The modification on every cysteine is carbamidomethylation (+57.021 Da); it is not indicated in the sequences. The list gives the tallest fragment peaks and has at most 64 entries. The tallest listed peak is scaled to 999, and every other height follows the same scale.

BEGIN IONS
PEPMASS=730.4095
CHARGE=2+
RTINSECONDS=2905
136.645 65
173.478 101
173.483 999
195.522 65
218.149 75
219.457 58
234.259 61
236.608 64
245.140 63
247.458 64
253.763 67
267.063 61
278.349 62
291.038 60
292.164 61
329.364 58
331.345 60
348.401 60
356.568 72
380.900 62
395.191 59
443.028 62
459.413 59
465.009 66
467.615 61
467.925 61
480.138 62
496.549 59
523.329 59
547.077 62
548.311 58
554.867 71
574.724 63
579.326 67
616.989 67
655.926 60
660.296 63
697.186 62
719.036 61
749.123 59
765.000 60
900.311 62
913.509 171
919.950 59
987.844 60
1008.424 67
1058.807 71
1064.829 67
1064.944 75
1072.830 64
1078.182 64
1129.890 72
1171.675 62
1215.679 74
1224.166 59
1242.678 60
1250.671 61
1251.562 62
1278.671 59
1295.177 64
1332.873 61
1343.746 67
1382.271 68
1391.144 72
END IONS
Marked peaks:
218.149  y2
548.311  b10-H2O 2+
913.509  b8
1242.678  b11
Top hit: RVVQTTIDVTEAK
Certainty: about even, 60%
Observed mass: 1458.804 Da

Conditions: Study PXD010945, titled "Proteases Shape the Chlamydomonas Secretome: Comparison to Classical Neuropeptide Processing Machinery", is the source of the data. Taxonomy: Chlamydomonas reinhardtii. Recorded for this sample: material: soluble secretome of mating gametes; extract: SDS-PAGE gel slice, tryptic digest. The proteins underwent trypsin digestion. Spectra were recorded on Orbitrap Fusion using HCD fragmentation.